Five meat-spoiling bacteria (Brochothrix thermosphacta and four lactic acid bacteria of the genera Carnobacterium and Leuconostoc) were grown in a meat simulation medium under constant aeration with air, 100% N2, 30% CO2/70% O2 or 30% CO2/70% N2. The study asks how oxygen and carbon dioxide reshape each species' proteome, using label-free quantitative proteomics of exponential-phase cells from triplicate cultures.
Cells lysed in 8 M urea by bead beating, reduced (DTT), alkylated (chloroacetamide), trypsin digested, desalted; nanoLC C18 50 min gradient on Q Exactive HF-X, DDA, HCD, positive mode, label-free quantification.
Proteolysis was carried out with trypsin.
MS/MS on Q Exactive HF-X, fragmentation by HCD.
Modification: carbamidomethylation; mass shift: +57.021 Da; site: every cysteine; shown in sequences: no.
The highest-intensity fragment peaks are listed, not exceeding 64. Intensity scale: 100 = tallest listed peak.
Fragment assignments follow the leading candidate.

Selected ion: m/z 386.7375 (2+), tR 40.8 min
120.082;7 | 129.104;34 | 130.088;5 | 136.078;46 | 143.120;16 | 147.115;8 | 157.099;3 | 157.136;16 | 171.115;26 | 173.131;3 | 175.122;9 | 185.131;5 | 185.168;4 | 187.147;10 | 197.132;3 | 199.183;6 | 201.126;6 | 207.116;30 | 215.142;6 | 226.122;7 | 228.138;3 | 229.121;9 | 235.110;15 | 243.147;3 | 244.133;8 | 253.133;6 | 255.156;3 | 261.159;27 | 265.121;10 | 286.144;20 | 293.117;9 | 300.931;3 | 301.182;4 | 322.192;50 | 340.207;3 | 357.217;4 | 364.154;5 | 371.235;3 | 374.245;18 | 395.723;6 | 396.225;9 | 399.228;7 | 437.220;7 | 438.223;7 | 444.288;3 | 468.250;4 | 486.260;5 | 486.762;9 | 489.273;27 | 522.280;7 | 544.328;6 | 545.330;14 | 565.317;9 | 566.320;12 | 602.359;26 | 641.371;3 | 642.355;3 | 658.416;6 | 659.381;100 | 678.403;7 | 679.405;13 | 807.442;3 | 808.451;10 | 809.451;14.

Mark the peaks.
147.12 y1
261.16 y2
374.25 y3
489.27 y4
602.36 y5
659.38 y6
171.12 b2
399.23 b4
129.10 y1-H2O
130.09 y1-NH3
243.15 y2-H2O
244.13 y2-NH3
357.22 y3-NH3
641.37 y6-H2O
642.36 y6-NH3
143.12 a2
371.24 a4
286.14 internal-GLD

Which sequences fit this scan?
LGLDLNK (prob. 98%)
Probable co-eluting peptide: LAYEIKDFR, charge 3, m/z 385.55; its peaks: y1 175.12, b2 185.13, y2 322.19, y3 437.22, y4 565.32, y5 678.40, y6 807.44